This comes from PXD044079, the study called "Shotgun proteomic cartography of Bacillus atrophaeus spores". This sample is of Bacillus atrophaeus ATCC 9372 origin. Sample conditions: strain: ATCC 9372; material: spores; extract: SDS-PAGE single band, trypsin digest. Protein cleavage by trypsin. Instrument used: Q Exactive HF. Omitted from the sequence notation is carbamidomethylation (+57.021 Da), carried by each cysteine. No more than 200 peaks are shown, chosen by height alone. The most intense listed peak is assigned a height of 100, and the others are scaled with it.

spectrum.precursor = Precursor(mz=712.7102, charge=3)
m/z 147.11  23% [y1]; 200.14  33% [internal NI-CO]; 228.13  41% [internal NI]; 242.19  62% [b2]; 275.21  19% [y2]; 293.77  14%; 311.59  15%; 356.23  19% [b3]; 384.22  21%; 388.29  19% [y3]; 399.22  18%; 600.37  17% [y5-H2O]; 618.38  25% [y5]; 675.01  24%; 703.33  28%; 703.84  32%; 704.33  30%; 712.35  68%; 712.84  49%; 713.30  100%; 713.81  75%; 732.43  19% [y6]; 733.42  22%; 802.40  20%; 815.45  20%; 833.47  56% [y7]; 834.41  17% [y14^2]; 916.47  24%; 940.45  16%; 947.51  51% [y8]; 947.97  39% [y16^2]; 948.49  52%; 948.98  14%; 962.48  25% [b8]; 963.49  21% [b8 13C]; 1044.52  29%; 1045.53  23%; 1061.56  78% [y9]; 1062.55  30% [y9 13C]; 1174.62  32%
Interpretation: LKNINM[Oxidation]TMINNTNTELKK - tentative; alternatively LKNINMTM[Oxidation]INNTNTELKK - tentative
These differ only in where the modification sits.
From protein: Oligopeptide ABC transporter (Binding lipoprotein) (BATR1942_03350, A0ABM5LUU7) | Residues: 245-262